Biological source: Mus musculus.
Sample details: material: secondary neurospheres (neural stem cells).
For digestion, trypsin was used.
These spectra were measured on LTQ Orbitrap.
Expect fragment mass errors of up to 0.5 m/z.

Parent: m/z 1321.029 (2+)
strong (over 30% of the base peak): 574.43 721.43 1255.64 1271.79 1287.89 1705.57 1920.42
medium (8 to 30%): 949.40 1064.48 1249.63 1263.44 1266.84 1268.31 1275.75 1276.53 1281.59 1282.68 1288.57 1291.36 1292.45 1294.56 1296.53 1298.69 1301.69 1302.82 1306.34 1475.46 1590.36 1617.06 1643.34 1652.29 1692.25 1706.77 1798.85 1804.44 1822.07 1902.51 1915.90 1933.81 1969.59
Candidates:
* NYSETIEVDDS[Phospho]DEDDIFPTNSR | 90%
Monoisotopic mass: 2640.0388 Da; Intensity explained: 52%; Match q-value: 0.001; Protein: Double-strand break repair protein MRE11 (Mre11, Q61216); Position in protein: 638-659; Organism: Mus musculus; Observed mass: 2640.043 Da; Order not fixed by the main ion series: N1-I6, S11-E13, D15-I16, P18-R22
What each peak is:
  574.43 y5
  721.43 y6
  949.40 y8
  1064.48 y9
  1475.46 y12
  1590.36 y13
  1705.57 y14
  1804.44 y15
  1933.81 y16
  1692.25 b14
  1920.42 b16
  1291.36 y11-NH3
  1902.51 b16-H2O
  1969.59 b17-H3PO4
  1271.79 parent-H3PO4++